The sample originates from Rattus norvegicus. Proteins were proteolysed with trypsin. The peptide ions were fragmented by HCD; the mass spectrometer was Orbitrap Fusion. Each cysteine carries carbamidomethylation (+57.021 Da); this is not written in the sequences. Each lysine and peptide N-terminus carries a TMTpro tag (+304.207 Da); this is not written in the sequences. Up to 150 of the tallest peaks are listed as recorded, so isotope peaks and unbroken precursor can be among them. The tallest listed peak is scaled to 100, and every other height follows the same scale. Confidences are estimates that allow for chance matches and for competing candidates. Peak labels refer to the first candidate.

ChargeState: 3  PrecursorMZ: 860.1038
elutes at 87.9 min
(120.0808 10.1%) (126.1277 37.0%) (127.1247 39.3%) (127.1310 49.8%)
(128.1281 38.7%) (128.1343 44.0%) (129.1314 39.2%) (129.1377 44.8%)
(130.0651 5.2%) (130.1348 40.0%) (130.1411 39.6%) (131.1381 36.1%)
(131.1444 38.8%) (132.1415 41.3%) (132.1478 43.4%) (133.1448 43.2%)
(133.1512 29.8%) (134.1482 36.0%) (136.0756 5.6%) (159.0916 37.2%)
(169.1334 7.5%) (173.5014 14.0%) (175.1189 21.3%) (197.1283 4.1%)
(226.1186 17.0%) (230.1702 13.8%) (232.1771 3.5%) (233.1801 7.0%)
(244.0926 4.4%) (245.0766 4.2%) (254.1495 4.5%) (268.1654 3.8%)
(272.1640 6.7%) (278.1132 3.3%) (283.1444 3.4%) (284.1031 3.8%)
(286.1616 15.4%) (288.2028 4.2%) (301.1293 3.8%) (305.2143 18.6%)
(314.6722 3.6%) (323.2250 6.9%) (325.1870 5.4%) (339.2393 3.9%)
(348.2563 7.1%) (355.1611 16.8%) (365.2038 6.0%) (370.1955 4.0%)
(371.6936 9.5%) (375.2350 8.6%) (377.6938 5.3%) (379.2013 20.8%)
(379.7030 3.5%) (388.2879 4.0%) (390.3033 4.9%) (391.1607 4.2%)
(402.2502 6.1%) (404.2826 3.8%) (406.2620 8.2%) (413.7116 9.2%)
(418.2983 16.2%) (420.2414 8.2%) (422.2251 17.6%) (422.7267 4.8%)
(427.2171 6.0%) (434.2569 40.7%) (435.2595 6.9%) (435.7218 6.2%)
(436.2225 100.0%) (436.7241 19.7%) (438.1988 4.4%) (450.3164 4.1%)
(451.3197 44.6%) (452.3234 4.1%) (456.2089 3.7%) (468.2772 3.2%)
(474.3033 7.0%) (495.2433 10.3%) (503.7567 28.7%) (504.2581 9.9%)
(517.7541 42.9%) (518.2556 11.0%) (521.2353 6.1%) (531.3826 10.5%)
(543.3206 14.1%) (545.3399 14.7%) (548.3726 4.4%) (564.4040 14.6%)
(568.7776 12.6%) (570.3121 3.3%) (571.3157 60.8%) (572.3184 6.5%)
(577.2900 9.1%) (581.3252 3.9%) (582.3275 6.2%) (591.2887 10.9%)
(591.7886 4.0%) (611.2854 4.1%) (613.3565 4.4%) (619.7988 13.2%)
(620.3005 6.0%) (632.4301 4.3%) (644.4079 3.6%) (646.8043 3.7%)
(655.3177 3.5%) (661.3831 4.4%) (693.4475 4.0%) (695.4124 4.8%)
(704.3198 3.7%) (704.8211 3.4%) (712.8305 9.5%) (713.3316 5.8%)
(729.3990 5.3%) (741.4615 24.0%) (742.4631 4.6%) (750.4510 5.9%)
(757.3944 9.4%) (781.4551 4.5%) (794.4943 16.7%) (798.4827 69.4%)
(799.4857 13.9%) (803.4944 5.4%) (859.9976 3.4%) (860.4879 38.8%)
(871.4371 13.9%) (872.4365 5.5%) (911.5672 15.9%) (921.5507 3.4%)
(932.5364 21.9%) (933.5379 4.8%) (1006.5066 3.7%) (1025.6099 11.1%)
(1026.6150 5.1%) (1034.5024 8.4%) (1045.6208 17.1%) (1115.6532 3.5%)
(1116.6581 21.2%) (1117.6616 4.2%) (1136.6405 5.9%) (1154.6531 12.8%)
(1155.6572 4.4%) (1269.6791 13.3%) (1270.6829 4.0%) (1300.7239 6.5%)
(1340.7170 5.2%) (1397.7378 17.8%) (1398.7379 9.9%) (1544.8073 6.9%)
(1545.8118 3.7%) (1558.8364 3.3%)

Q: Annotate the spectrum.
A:
175.1189	y1
288.2028	y2
375.2350	y3
474.3033	y4
545.3399	y5
644.4079	y6
741.4615	y7
798.4827	y8
911.5672	y9
1025.6099	y10
1154.6531	y11
1269.6791	y12
1340.7170	y13
1397.7378	y14
1544.8073	y15
434.2569	b1
571.3157	b2
286.1616	b2++
757.3944	b3
379.2013	b3++
871.4371	b4
436.2225	b4++
1034.5024	b5
517.7541	b5++
591.2887	b6++
619.7988	b7++
655.3177	b8++
712.8305	b9++
781.4551	y8-NH3
1136.6405	y11-H2O
370.1955	b3-H2O++
427.2171	b4-H2O++
611.2854	b7-NH3++
646.8043	b8-NH3++
704.3198	b9-NH3++
406.2620	a1
543.3206	a2
729.3990	a3
1006.5066	a5
169.1334	PV-CO internal
197.1283	PV internal
244.0926	EN internal
245.0766	DE internal
254.1495	GPV internal
268.1654	LGP internal
278.1132	NY internal
301.1293	WN internal
325.1870	GPVA internal
391.1607	FGAD internal
120.0808	Imm-F
136.0756	Imm-Y
159.0916	Imm-W
305.2143	whole tag
126.1277	reporter
127.1247	reporter
127.1310	reporter
128.1281	reporter
128.1343	reporter
129.1314	reporter
129.1377	reporter
130.1348	reporter
130.1411	reporter
131.1381	reporter
131.1444	reporter
132.1415	reporter
132.1478	reporter
133.1448	reporter
133.1512	reporter
134.1482	reporter
379.7030	b3++ M+1
435.2595	b1 M+1
436.7241	b4++ M+1
518.2556	b5++ M+1
572.3184	b2 M+1
591.7886	b6++ M+1
620.3005	b7++ M+1
704.8211	b9-NH3++ M+1
713.3316	b9++ M+1
742.4631	y7 M+1
799.4857	y8 M+1
872.4365	b4 M+1
1026.6150	y10 M+1
1155.6572	y11 M+1
1270.6829	y12 M+1
1398.7379	y14 M+1
1545.8118	y15 M+1

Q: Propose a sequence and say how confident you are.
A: EHWNYFGADENLGPVAVSIR - 0.99

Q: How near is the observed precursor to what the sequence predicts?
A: The error is -1.6 ppm relative to the theoretical m/z of 860.1052.

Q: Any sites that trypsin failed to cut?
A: Missed sites: 0.

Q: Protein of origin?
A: Signal-induced proliferation-associated 1-like protein 1 (Sipa1l1, O35412), residues 500 to 519 (other genes whose proteins hold it: 1).

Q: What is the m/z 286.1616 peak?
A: Ion b2++ is the peak at m/z 286.1616: the first 2 residues (EH), charge 2+.